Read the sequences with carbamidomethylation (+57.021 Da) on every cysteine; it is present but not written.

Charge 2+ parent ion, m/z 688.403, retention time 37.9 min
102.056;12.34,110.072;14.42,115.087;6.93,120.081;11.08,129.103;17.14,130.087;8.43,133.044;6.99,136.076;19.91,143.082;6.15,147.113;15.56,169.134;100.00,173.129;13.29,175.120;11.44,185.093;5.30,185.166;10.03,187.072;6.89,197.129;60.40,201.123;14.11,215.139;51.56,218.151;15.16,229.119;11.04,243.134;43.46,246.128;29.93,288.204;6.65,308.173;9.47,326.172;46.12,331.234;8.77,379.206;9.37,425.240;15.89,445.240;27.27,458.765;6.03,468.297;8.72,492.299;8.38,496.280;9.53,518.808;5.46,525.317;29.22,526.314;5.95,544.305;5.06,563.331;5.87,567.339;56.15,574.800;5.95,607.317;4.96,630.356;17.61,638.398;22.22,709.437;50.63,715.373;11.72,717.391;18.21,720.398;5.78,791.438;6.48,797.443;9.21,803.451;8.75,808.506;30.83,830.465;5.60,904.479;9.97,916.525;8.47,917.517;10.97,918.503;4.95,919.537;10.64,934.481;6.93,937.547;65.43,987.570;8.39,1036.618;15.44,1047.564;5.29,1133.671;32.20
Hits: {"IEPVEVALGHLAK": "99%"}
Modifications: none | Formula: C63H106N16O18 | Theoretical neutral mass: 1374.7871 Da | Bond coverage: 11 of 12 | Residues the ladder does not order: I1-E2
Matched peaks: 147.113 -> y1, 218.151 -> y2, 331.234 -> y3, 468.297 -> y4, 525.317 -> y5, 638.398 -> y6, 709.437 -> y7, 808.506 -> y8, 937.547 -> y9, 1036.618 -> y10, 518.808 -> y10^2+, 1133.671 -> y11, 567.339 -> y11^2+, 243.134 -> b2, 129.103 -> y1-18, 130.087 -> y1-17, 201.123 -> y2-17, 919.537 -> y9-18, 720.398 -> b7-18, 215.139 -> a2, 169.134 -> PV-28 internal, 197.129 -> PV internal, 229.119 -> VE internal, 308.173 -> LGH internal, 326.172 -> EPV internal, 379.206 -> ALGH internal, 425.240 -> PVEV internal, 496.280 -> PVEVA internal, 102.056 -> E immonium, 110.072 -> H immonium

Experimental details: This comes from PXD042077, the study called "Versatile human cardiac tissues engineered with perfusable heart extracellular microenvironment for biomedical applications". The origin of the sample is Sus scrofa domesticus. Conditions of this sample: material: decellularized heart extracellular matrix hydrogel. The proteins underwent trypsin digestion. Instrument used: Q Exactive HF. Fragmentation used: HCD.